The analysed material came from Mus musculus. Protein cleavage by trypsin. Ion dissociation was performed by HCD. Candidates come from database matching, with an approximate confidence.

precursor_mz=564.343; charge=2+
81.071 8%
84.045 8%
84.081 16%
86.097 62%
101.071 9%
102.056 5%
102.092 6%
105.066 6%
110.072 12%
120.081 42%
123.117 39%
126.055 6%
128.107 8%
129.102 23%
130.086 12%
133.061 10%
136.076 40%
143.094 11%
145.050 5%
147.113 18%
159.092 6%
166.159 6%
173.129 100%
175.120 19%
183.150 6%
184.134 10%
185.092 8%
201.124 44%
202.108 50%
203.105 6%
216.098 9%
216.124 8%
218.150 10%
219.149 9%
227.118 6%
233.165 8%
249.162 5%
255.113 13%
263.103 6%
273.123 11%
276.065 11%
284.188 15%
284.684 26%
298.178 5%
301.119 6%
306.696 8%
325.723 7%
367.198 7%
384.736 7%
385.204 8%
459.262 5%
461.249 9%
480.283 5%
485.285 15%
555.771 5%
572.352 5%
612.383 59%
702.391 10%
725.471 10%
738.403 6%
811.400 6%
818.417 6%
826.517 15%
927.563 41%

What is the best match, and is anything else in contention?
TVTTLPNILR - 0.99

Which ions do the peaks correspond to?
86.10 → immonium L/I
173.13 → a2+
175.12 → y1+
201.12 → b2+
306.70 → y5++
385.20 → b4-H2O+
612.38 → y5+
725.47 → y6+
826.52 → y7+
927.56 → y8+

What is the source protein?
Phospholipase B1, membrane-associated (Plb1, Q3TTY0), residues 440 to 449.

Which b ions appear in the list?
b2.